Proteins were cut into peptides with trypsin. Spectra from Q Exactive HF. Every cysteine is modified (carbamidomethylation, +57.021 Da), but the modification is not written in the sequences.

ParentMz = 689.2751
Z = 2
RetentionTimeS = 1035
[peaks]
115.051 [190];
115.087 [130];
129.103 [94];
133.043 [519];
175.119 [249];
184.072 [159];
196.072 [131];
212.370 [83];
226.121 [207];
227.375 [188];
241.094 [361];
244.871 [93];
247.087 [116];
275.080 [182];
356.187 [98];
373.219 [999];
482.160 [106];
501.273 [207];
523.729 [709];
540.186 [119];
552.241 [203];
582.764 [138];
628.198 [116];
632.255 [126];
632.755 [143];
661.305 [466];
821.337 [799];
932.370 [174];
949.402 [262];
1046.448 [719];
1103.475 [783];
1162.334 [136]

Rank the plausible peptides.
GGCGPQCCQPTR
Confidence in the match: firm

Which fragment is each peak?
b2: 115.051
imm. C(cam): 133.043
y1: 175.119
a3: 247.087
b3: 275.080
y3-NH3: 356.187
y3: 373.219
y4: 501.273
y8++: 523.729
b6-NH3: 540.186
y9++: 552.241
y10++: 632.255
y10++ iso1: 632.755
y5: 661.305
y6: 821.337
y7-NH3: 932.370
y7: 949.402
y8: 1046.448
y9: 1103.475

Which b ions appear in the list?
b2 and b3.

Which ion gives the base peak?
The identity of the m/z 373.219 peak is y3: the last 3 residues (PTR), charge 1+.

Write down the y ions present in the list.
y1, y3, y4, y5, y6, y7, y8, y9 and y10.